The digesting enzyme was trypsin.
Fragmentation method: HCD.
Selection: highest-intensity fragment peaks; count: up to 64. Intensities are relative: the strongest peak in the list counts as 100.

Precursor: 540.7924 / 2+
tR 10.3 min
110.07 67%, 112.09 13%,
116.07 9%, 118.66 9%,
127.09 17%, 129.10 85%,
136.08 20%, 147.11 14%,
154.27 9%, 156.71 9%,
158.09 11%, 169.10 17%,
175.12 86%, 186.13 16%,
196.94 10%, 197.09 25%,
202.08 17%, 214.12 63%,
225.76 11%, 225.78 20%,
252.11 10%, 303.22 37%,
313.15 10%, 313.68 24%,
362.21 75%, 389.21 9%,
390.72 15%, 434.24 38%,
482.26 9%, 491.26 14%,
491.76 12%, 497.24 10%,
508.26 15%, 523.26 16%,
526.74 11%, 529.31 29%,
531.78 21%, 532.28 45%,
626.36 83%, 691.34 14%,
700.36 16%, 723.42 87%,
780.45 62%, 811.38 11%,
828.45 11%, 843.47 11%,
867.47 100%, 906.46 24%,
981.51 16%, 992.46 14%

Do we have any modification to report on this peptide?
Negative.

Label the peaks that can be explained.
867.47 is y8+ | 723.42 is y6+ | 175.12 is y1+ | 626.36 is y5+ | 362.21 is y6++ | 214.12 is b2+ | 780.45 is y7+ | 532.28 is parent-NH3++ | 434.24 is y8++ | 303.22 is y2+ | 529.31 is y4+ | 197.09 is b2-NH3+ | 906.46 is b9+ | 313.68 is y5++ | 531.78 is parent-H2O++ | 202.08 is internal NS | 186.13 is a2+ | 981.51 is y9+ | 390.72 is y7++ | 491.26 is y9++ | 112.09 is immonium R-NH3 | 158.09 is y1-NH3+ | 482.26 is y9-H2O++

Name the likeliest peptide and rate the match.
{"VNSGPPPEKR": 0.99}